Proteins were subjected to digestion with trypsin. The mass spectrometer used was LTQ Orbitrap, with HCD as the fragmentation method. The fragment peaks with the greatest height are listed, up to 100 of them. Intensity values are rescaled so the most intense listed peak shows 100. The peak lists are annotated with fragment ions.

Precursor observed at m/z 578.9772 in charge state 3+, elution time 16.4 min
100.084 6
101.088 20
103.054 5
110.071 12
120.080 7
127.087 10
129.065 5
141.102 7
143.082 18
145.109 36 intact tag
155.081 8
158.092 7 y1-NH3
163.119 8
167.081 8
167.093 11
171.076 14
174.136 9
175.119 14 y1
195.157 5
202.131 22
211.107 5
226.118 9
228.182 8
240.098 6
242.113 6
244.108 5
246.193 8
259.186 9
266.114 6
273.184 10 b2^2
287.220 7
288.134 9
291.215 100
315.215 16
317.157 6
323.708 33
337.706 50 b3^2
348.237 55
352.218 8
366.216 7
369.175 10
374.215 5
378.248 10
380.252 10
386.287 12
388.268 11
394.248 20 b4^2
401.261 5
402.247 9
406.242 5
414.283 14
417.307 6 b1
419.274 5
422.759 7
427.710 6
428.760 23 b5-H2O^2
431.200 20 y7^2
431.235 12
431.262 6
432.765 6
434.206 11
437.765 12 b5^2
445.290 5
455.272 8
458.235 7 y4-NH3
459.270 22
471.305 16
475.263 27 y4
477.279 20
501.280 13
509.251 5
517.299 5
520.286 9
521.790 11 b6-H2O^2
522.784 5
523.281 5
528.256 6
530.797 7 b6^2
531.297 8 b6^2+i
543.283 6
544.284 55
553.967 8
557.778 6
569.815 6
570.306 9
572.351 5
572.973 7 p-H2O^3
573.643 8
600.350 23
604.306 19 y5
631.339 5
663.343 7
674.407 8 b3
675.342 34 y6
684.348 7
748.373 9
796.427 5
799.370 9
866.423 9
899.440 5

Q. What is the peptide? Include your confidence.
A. (+144.10)-K(+144.10)QELSE(+57.02)AEQATR [90%]

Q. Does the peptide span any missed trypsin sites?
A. It contains 1, located after K1.